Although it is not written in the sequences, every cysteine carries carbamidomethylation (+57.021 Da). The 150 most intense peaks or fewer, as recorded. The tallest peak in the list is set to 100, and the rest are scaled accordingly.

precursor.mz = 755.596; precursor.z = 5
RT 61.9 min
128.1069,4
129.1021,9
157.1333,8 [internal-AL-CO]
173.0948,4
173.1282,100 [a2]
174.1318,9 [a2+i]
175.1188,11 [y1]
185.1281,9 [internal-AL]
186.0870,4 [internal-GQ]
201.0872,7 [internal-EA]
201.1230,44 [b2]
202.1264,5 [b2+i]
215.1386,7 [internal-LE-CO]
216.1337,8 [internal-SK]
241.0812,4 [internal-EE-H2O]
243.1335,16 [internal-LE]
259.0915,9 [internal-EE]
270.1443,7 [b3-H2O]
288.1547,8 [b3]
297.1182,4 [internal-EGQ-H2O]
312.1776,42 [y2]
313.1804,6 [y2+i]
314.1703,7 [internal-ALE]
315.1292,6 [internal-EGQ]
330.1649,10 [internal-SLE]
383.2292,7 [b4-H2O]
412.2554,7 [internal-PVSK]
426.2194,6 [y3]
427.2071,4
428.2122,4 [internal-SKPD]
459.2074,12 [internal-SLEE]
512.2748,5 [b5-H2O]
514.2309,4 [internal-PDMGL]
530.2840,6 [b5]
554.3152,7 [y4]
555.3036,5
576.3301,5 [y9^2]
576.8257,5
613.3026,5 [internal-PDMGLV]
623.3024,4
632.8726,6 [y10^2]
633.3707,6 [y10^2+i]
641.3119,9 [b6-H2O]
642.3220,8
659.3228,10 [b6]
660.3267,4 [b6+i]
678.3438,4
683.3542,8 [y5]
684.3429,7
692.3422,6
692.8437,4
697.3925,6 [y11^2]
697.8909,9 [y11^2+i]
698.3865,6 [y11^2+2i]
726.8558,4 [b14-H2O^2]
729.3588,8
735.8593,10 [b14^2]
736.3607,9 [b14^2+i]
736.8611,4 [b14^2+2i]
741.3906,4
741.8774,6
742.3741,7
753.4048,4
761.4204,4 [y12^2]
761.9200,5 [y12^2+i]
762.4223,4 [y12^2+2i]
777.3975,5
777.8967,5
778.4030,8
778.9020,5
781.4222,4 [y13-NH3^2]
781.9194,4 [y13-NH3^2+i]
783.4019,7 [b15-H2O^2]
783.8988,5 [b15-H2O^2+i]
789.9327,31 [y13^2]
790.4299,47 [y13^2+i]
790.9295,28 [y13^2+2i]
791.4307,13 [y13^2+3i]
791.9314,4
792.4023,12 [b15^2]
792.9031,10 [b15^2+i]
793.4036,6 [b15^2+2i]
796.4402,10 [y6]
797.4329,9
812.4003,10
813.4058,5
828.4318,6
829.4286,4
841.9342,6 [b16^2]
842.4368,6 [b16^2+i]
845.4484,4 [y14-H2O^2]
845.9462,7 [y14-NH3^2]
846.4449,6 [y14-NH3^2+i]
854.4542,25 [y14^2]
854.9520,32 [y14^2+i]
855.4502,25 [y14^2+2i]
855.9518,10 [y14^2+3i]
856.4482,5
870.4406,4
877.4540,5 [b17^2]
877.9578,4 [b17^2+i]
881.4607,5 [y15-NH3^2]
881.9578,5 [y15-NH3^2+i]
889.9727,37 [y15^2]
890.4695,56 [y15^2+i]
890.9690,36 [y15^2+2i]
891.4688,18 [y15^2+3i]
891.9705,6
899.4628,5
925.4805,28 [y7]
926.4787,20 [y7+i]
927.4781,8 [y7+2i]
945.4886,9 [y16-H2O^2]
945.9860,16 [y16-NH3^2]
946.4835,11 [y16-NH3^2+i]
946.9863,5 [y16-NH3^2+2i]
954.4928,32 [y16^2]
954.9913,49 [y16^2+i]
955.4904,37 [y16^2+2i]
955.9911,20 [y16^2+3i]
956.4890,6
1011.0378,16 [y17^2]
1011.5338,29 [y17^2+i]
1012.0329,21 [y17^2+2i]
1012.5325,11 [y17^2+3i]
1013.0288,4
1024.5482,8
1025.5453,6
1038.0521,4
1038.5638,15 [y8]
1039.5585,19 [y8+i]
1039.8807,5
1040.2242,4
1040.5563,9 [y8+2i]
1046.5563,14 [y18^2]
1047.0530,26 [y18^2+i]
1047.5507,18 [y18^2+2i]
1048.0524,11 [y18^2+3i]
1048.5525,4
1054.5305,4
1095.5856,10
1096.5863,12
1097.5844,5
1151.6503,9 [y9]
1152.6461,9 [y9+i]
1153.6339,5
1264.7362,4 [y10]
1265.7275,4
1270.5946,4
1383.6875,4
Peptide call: TVSLEEPVSKPDMGLVALEAEGQELLLELEKNHR
Confidence in the match: 99%
PTMs: none | Share of listed intensity explained: 84% | Bonds covered: 24 of 33 | Source protein: Disintegrin and metalloproteinase domain-containing protein 33 (ADAM33, Q9BZ11) | Organism: Homo sapiens

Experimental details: Species of origin: Homo sapiens. Digestion was done with trypsin. Tandem mass spectra were obtained by HCD.